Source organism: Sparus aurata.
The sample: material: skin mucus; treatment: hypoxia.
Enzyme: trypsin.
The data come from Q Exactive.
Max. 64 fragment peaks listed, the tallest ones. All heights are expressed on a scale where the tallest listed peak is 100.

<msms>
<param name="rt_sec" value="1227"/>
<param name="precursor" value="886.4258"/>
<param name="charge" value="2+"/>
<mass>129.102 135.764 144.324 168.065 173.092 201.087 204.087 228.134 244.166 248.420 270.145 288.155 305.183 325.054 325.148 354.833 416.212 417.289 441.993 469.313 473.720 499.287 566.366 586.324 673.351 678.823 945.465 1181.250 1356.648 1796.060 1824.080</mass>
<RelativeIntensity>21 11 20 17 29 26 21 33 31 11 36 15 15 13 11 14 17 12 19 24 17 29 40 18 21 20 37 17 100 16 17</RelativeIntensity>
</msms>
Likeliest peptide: TSVQPDAQSGQSSPGTPK - 0.90
Modified residues: none; Formula: C72H118N22O30; Error: -0.8 ppm; Backbone bonds with an ion: 7 of 17; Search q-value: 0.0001; Protein match: Microtubule-associated protein (mapt, A0A671Y9W4); Residues: 163-180; Species: Sparus aurata; Residues the ladder does not order: T1-V3, P5-Q8, S9-Q11, P14-T16, P17-K18
Ions assigned:
y1-H2O 129.102
int. VQ 228.134
y2 244.166
b3-H2O 270.145
b3 288.155
b4 416.212
y5 499.287
y6 586.324
y7 673.351
y14^2 678.823
y10 945.465
y14 1356.648